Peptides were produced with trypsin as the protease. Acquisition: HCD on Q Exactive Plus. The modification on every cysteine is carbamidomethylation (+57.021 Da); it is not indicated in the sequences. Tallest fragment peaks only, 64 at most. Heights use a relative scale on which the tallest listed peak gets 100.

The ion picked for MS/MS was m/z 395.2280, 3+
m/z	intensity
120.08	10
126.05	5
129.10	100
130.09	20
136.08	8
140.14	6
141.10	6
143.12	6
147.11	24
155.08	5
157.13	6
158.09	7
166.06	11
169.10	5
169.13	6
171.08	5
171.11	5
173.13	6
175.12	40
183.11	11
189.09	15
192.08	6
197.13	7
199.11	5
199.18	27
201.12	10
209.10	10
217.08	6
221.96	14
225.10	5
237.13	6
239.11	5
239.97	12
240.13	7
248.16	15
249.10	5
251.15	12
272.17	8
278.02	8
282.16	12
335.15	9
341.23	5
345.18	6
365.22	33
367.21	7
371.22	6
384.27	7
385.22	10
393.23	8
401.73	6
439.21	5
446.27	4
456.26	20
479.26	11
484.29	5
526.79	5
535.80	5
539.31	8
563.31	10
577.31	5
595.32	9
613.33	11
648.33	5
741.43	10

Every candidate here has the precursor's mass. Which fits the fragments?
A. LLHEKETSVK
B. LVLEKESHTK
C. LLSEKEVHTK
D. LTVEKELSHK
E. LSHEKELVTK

LLSEKEVHTK, labeled C.

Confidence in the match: confident, 99%
Matched peaks:
- y1-H2O, 129.10
- a2, 199.18
- y1, 147.11
- y1-NH3, 130.09
- y2, 248.16
- y8(2+), 479.26
- y5, 613.33
- y6, 741.43
- y3, 385.22
- y5-H2O, 595.32
- y3-H2O, 367.21
- y6(2+), 371.22
- SEK internal, 345.18
- y4, 484.29
- y9(2+), 535.80
- y9-H2O(2+), 526.79